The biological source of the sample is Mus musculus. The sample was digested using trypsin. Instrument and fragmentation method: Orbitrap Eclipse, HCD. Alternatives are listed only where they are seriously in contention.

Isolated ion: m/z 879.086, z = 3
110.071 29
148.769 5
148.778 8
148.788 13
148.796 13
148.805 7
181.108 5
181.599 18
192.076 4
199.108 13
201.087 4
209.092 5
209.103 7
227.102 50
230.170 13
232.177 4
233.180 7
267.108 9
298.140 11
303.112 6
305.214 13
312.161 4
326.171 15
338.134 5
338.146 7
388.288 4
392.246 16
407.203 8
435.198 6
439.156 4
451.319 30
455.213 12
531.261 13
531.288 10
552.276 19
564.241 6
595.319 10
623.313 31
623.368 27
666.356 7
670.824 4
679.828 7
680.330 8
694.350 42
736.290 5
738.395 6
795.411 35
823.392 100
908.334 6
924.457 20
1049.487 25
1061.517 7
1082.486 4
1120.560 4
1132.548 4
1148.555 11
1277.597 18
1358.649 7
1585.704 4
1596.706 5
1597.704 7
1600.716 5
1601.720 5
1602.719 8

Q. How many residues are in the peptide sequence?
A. The peptide is 19 residues long.

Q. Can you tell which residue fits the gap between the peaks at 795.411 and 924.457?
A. The gap equals 129.046 and corresponds to glutamate (E), which has a residue mass of 129.043.

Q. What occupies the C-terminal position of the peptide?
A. K (lysine).

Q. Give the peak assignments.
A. 451.32: y1+, 623.37: y3+, 738.40: y4+, 795.41: y5+, 924.46: y6+, 1061.52: y7+, 531.26: y7++, 1132.55: y8+, 1358.65: y10+, 679.83: y10++, 392.25: b1+, 552.28: b2+, 623.31: b3+, 694.35: b4+, 823.39: b5+, 1049.49: b7+, 1148.56: b8+, 1277.60: b9+, 670.82: y10-H2O++, 595.32: a3+, 666.36: a4+, 1120.56: a8+, 181.11: internal-AH-CO, 199.11: internal-EP-CO, 201.09: internal-AE, 209.09: internal-EP-H2O, 209.10: internal-AH, 227.10: internal-EP, 267.11: internal-HE, 298.14: internal-AEP, 303.11: internal-C[+57.0215]AA, 326.17: internal-PEV, 338.15: internal-EAH, 435.20: internal-PEAH, 439.16: internal-HEGD, 455.21: internal-EPEV, 564.24: internal-PEAHE, 110.07: immonium H, 305.21: tag ion, 680.33: y10++ iso1

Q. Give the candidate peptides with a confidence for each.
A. [+304.2071]-SC[+57.0215]AAEPEVEPEAHEGDGDK[+304.2071] (confident, 99%)

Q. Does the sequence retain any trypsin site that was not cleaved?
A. Missed cleavages: none.